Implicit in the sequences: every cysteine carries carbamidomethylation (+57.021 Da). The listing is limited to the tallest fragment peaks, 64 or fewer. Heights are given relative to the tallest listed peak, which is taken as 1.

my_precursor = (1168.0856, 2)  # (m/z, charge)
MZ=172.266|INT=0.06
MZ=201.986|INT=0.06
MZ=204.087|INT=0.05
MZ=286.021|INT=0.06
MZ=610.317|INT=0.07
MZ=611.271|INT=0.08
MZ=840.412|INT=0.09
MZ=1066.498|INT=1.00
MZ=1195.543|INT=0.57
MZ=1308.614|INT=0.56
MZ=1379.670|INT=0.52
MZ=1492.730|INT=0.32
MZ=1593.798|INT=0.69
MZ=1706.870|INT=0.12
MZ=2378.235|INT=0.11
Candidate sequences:
* AGISGDQLTLALEPEAASLYCR | probable, 90%
Mods: only the fixed ones | Precursor mass error: +1.7 ppm | Intensity explained: 90% | Bond coverage: 8 of 21 | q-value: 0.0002 | Source protein: Uncharacterized protein (MEDL_23249, A0A8S3RKD9) | Taxon: Mytilus edulis | Precursor neutral mass: 2334.157 Da
Peak assignments:
MZ=172.266|INT=0.06 ?
MZ=201.986|INT=0.06 ?
MZ=204.087|INT=0.05 ?
MZ=286.021|INT=0.06 ?
MZ=610.317|INT=0.07 ?
MZ=611.271|INT=0.08 b7-H2O
MZ=840.412|INT=0.09 y7
MZ=1066.498|INT=1.00 y9
MZ=1195.543|INT=0.57 y10
MZ=1308.614|INT=0.56 y11
MZ=1379.670|INT=0.52 y12
MZ=1492.730|INT=0.32 y13
MZ=1593.798|INT=0.69 y14
MZ=1706.870|INT=0.12 y15
MZ=2378.235|INT=0.11 ?

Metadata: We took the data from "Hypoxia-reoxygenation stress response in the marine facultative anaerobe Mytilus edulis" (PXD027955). Species of origin: Mytilus edulis. The sample: material: digestive gland mitochondria; extract: phosphoprotein enrichment; treatment: hypoxia-reoxygenation (10 min anoxia, 15 min reoxygenation). Digestion protease: trypsin. Instrument | Q Exactive.